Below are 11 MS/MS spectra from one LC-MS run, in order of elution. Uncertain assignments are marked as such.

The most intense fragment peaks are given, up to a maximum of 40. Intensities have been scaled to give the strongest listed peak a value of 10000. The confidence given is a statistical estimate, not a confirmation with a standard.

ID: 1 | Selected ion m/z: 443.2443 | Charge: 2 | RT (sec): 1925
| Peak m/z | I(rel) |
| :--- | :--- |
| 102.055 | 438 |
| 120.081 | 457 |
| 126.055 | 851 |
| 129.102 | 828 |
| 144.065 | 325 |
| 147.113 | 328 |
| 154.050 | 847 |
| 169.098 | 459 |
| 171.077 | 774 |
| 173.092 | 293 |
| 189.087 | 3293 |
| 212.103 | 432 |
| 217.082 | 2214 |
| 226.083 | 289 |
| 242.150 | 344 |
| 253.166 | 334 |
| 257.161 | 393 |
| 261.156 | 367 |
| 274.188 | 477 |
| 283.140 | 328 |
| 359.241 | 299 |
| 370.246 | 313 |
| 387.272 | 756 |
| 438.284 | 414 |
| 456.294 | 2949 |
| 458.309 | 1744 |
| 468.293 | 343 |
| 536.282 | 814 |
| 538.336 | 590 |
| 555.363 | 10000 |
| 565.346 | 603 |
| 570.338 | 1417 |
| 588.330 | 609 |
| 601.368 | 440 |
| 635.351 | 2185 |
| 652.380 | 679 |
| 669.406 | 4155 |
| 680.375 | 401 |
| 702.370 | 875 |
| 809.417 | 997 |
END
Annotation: immonium E (102.06), internal PA (169.10), a2 (189.09), internal NP (212.10), b2 (217.08), y2-NH3 (257.16), y2 (274.19), internal NPA (283.14), y3-NH3 (370.25), y3 (387.27), internal PALR (438.28), y4 (458.31), y5-NH3 (538.34), y5 (555.36), y6-NH3 (652.38), y6 (669.41)
Peptide call: SENPALRV (high)
Elemental formula: C37H64N12O13
Protein: Armadillo repeat-containing protein 8 (ARMC8, Q8IUR7)

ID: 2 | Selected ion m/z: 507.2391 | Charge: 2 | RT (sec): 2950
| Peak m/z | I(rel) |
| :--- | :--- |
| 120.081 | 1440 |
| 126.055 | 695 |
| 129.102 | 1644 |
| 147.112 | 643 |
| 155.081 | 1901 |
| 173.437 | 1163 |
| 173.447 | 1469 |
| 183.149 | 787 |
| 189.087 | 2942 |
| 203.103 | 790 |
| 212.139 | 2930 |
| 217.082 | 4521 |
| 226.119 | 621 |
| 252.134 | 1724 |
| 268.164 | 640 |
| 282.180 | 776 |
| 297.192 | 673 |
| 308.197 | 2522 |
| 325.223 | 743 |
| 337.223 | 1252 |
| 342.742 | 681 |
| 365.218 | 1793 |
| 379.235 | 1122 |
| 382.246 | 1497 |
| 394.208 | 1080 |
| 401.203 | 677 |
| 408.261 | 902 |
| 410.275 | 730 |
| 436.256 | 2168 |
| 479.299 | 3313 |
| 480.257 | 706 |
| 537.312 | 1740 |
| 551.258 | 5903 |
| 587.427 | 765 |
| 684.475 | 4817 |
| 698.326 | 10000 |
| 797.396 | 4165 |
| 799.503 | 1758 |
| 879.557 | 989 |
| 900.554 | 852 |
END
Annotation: nothing assigned
Peptide call: no confident match

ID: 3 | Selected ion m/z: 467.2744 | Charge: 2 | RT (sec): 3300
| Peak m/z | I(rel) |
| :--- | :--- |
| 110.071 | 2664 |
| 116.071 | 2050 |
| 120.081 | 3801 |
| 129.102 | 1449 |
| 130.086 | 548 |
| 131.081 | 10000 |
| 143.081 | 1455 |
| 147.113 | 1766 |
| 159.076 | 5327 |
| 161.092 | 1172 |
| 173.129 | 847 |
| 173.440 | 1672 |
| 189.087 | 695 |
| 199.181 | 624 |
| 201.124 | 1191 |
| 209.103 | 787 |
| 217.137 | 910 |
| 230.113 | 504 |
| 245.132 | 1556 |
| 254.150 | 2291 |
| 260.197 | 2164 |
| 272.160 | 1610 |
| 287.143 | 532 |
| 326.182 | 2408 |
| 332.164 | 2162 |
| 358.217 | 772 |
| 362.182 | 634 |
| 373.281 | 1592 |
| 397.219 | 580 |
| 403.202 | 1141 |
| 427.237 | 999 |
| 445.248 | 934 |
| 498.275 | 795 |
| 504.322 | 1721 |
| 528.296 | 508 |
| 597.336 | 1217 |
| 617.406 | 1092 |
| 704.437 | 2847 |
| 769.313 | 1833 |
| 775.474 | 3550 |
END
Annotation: immonium F (120.08), y1-H2O (129.10), y1-NH3 (130.09), a2 (131.08), y1 (147.11), b2 (159.08), internal SL-CO (173.13), internal SL (201.12), b3 (230.11), internal ASL-H2O (254.15), y2 (260.20), internal ASL (272.16), internal SLFP (445.25), y4 (504.32), y5 (617.41), y6 (704.44), y7 (775.47)
Peptide call: ASASLFPLK (high)
Elemental formula: C44H72N10O12
Protein: TSC22 domain family protein 1 (TSC22D1, Q15714)

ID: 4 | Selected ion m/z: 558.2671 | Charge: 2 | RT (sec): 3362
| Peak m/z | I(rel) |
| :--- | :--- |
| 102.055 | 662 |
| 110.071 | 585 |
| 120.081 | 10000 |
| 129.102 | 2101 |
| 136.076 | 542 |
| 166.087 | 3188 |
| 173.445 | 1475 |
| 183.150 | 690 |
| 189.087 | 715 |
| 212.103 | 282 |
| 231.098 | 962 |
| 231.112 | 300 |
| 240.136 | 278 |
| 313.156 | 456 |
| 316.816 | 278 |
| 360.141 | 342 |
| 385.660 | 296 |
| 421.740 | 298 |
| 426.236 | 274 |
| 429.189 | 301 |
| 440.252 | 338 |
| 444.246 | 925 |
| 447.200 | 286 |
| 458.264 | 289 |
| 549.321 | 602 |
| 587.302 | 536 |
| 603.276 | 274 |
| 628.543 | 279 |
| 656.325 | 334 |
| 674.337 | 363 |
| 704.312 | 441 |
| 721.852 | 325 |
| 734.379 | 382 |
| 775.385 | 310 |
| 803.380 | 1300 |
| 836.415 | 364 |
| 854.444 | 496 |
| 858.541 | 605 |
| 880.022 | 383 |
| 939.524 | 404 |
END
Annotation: immonium E (102.06), immonium F (120.08), y1 (166.09), a2 (189.09), internal TE (231.10), y2 (313.16), internal TEE (360.14), b4-H2O (426.24), b4 (444.25), internal EKVT (458.26), b6-H2O (656.33), b6 (674.34), a7 (775.39), b7 (803.38)
Peptide call: SEKVTEEFF (high)
Elemental formula: C51H74N10O18
Protein: High affinity 3',5'-cyclic-AMP phosphodiesterase 7A (PDE7A, Q13946)

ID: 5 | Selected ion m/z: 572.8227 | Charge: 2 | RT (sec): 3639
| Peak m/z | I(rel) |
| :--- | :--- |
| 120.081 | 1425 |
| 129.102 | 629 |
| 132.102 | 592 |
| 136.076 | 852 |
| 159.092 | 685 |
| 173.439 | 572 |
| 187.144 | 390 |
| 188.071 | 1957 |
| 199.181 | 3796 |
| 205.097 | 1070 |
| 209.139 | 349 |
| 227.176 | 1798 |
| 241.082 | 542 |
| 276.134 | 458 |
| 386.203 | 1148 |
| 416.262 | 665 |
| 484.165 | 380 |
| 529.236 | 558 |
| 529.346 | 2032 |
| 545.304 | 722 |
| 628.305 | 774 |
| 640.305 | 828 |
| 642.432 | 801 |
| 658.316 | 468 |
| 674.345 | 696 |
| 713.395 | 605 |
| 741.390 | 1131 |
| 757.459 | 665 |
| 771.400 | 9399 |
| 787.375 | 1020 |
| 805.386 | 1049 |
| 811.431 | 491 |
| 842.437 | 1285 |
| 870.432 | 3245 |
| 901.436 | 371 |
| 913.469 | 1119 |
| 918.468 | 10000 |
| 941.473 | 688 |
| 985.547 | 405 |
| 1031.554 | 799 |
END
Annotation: immonium F (120.08), y1 (132.10), a2 (199.18), b2 (227.18), y7++ (386.20), y5 (545.30), internal PERDAA (640.31), y6 (674.35), y7 (771.40), y8-NH3 (901.44), y8 (918.47), y9 (1031.55)
Peptide call: IIFPERDAAI (high)
Elemental formula: C53H85N13O15
Protein: Spatacsin (SPG11, Q96JI7)
Likely interfering peptide: EEQDILQRL (2+), giving y3 (416.26), y4 (529.35), y5 (642.43), y6 (757.46)

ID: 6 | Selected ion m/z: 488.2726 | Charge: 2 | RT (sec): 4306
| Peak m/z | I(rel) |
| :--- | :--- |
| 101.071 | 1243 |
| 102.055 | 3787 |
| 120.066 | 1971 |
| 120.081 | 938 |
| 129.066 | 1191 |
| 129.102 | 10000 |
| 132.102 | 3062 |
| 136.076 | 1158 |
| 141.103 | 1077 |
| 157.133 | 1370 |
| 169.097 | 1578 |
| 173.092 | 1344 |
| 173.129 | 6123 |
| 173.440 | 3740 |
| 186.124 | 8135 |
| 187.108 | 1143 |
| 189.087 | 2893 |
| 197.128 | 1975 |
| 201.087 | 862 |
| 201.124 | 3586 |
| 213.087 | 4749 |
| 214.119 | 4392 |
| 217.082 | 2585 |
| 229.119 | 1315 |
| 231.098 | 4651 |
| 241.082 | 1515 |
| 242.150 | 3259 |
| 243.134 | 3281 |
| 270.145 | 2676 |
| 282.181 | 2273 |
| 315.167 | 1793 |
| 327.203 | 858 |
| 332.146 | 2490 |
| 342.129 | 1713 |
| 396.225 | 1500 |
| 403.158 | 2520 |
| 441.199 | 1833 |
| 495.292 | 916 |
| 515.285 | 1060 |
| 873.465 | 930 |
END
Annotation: nothing assigned
Peptide call: none found

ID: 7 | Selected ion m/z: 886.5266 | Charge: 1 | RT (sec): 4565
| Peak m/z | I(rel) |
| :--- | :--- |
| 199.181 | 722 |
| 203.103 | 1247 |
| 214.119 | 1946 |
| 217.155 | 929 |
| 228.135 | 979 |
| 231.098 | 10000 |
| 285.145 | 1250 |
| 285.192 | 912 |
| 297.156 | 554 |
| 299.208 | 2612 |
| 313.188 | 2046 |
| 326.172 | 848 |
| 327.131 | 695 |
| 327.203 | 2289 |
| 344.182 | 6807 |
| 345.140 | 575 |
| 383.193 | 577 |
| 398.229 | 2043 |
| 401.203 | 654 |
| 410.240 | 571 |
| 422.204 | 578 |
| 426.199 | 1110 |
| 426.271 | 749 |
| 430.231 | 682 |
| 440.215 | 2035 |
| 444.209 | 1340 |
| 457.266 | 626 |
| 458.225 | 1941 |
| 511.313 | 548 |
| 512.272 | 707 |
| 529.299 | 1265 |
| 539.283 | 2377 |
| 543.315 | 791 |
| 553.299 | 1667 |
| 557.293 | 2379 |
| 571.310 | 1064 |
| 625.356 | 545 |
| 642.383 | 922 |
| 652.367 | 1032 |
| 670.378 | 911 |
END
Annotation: a2 (203.10), internal GGV (214.12), y2 (217.16), internal IGG (228.14), b2 (231.10), internal GGVV (313.19), internal IGGV (327.20), b3 (344.18), b4 (457.27), a6 (543.32), b6-H2O (553.30), b6 (571.31), a7 (642.38), b7-H2O (652.37), b7 (670.38)
Peptide call: TEIIGGVVV (high)
Elemental formula: C40H71N9O13
Protein: Pleckstrin homology domain-containing family A member 2 (PLEKHA2, Q9HB19)

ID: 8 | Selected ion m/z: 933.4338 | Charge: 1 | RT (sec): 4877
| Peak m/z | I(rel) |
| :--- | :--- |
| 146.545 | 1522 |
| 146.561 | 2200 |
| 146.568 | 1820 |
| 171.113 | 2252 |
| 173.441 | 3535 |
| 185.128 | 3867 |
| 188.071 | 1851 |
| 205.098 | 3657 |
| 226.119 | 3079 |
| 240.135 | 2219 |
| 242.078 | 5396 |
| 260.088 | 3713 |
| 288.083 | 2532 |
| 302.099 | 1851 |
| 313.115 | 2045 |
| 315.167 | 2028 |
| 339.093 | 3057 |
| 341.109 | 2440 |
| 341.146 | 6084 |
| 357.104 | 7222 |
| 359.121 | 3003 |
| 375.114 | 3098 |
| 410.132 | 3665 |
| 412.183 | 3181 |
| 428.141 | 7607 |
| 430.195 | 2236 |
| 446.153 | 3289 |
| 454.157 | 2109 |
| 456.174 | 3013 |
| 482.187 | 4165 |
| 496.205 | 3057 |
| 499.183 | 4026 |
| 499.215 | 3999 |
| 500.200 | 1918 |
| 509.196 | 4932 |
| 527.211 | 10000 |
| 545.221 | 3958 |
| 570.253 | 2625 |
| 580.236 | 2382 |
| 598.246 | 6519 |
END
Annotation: y1 (205.10), internal DGS-H2O (242.08), internal DGS (260.09), internal DDG (288.08), b3 (302.10), internal GSVA (315.17), b4-H2O (341.11), b4 (359.12), internal DDGS (375.11), b5-H2O (428.14), b5 (446.15), b6-H2O (527.21), b6 (545.22), b7-H2O (598.25)
Peptide call: ADDGSVALW (high)
Elemental formula: C41H60N10O15
Protein: U3 small nucleolar RNA-interacting protein 2 (RRP9, O43818)

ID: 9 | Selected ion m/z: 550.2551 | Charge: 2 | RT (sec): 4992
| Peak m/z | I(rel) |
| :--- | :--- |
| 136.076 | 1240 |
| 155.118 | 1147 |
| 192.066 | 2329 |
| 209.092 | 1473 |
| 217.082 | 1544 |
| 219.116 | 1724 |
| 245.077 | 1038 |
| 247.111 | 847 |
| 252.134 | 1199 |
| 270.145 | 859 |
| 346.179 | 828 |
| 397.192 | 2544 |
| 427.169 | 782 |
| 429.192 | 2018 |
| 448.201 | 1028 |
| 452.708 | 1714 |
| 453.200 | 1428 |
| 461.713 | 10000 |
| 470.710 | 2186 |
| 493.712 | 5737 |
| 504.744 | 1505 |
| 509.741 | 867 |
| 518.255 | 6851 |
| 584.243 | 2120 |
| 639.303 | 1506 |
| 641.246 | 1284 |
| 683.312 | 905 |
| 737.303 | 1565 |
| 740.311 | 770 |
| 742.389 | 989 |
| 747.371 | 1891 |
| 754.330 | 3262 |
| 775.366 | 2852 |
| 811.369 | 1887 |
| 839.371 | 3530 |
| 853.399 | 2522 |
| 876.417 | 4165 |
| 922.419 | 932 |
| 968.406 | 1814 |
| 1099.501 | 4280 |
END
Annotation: nothing assigned
Peptide call: none found

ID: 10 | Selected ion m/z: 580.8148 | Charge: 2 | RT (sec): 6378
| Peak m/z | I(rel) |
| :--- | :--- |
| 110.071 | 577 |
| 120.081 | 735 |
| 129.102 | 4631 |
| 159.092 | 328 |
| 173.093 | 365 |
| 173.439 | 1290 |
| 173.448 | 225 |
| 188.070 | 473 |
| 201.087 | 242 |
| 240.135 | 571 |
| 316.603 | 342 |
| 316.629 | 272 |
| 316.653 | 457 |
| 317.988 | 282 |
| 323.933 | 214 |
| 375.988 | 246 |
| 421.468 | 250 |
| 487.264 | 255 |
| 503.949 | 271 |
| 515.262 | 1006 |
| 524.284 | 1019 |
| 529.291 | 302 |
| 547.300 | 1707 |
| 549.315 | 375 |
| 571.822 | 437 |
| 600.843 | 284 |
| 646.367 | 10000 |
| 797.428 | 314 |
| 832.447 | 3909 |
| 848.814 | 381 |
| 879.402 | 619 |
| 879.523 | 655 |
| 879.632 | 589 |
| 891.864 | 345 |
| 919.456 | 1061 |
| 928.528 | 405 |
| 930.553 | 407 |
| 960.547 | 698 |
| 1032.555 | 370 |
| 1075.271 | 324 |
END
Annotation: immonium F (120.08), immonium W (159.09), a2 (173.09), b2 (201.09), a4 (487.26), b4 (515.26), internal PFQR (529.29), y4 (549.32), y5 (646.37), y6 (832.45), y7 (960.55)
Peptide call: AEKWPFQRV (high)
Elemental formula: C55H81N15O13
Protein: Zinc finger SWIM domain-containing protein 6 (ZSWIM6, Q9HCJ5)

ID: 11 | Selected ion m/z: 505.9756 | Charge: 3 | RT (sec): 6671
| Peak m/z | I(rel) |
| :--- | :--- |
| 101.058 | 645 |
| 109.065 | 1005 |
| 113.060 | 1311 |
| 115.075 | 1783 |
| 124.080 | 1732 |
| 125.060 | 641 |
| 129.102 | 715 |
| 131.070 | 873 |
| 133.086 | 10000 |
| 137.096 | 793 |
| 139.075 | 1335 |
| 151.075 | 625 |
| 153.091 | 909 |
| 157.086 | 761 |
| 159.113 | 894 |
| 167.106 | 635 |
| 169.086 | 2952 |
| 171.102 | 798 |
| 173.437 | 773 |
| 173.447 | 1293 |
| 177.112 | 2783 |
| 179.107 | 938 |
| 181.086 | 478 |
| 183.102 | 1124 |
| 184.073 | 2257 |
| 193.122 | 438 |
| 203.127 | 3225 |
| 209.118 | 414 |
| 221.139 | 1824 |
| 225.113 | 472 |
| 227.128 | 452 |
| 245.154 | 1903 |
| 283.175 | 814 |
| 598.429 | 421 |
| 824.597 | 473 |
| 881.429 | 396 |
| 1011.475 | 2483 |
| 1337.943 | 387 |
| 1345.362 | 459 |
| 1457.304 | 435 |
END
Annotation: nothing assigned
Peptide call: no confident match

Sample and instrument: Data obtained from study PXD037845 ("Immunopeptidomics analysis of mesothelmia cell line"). The specimen is from Homo sapiens. Protease: none. What were the spectra measured on? Orbitrap Fusion.